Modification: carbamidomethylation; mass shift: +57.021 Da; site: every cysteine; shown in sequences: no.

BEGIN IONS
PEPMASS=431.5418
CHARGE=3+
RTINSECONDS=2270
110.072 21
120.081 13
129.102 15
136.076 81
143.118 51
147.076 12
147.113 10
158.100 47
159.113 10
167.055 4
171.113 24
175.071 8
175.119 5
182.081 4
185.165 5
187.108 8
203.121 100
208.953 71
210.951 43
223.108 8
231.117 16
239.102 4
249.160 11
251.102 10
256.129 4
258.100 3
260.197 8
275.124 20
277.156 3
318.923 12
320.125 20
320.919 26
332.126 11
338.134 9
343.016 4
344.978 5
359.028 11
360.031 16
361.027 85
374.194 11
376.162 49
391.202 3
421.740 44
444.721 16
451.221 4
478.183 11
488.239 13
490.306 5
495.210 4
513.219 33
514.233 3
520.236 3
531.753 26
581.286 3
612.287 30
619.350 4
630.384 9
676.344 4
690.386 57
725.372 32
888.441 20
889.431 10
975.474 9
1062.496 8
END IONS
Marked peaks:
* 182.081 = y(1) +Y
* 239.102 = y(2) +G
* 376.162 = y(3) +H
* 513.219 = y(4) +H
* 612.287 = y(5) +V
* 725.372 = y(6) +L
* 888.441 = y(7) +Y
* 444.721 = y(7)++
* 975.474 = y(8) +S
* 488.239 = y(8)++
* 1062.496 = y(9) +S
* 531.753 = y(9)++
* 581.286 = y(10)++ +V
* 231.117 = b(2) +MV
* 495.210 = y(4)-H2O
* 203.121 = a(2)
* 320.125 = internal SSY-H2O
* 338.134 = internal SSY
* 374.194 = internal VHH
* 451.221 = internal SSYL
* 110.072 = immonium H
* 136.076 = immonium Y
Sequence: MVSSYLVHHGY (secure)
Mods: none; Calculated monoisotopic mass: 1291.6019 Da; Precursor error: +1.3 ppm; Backbone bonds with an ion: 10 of 10; Measured neutral mass: 1291.604 Da

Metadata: The sample was taken from Homo sapiens. The data were collected using HCD fragmentation.